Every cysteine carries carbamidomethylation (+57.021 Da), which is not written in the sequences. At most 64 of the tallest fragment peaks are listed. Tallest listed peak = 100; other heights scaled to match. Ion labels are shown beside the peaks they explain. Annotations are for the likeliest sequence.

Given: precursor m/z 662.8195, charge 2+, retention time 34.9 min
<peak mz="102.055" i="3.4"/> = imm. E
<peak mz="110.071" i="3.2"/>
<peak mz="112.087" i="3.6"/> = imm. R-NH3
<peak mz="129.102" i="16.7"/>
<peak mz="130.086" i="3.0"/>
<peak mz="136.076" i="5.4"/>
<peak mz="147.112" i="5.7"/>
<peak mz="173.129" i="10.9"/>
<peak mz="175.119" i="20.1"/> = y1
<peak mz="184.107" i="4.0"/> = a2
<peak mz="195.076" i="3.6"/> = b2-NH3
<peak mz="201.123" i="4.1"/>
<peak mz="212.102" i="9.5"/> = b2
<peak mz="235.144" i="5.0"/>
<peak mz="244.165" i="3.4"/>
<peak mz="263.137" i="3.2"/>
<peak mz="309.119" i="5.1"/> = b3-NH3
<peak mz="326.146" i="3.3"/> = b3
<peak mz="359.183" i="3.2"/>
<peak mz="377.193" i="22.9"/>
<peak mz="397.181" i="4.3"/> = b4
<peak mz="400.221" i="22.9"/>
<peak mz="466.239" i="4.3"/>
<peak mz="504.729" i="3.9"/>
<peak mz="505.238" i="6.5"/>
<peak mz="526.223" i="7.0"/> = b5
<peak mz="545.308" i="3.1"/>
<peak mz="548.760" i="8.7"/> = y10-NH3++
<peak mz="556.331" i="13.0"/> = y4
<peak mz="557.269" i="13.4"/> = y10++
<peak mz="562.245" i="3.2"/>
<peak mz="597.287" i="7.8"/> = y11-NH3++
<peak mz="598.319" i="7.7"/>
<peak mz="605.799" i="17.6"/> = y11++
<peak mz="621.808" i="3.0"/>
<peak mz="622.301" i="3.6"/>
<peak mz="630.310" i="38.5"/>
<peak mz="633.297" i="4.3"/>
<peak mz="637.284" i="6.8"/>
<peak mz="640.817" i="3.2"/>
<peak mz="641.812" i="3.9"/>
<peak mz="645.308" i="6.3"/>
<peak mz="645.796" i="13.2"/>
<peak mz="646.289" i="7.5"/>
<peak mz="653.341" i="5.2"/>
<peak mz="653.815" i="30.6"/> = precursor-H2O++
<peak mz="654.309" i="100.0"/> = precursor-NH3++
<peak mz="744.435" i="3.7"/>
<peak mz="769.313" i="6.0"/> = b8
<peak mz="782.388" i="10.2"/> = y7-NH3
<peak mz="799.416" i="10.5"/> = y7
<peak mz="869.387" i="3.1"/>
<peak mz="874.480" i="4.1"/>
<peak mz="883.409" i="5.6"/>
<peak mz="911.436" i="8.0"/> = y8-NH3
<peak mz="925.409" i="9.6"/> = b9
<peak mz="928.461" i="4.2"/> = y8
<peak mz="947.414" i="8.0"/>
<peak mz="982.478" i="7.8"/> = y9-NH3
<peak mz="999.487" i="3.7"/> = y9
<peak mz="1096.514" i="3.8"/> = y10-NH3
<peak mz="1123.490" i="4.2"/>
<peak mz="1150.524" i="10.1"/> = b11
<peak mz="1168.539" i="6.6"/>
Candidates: {"NPNAEGGERPQR": 0.99}
PTMs: none
Elemental formula: C52H85N21O20
Precursor error: -2.7 ppm
Intensity explained: 55%
Bonds covered: 8 of 11
Peptide ends: one end was not made by the enzyme

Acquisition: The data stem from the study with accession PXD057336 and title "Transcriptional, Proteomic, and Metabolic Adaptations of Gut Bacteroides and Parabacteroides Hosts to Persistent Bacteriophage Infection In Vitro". The peptides result from digestion with trypsin. Fragmentation by HCD; spectra measured on Orbitrap Exploris 480.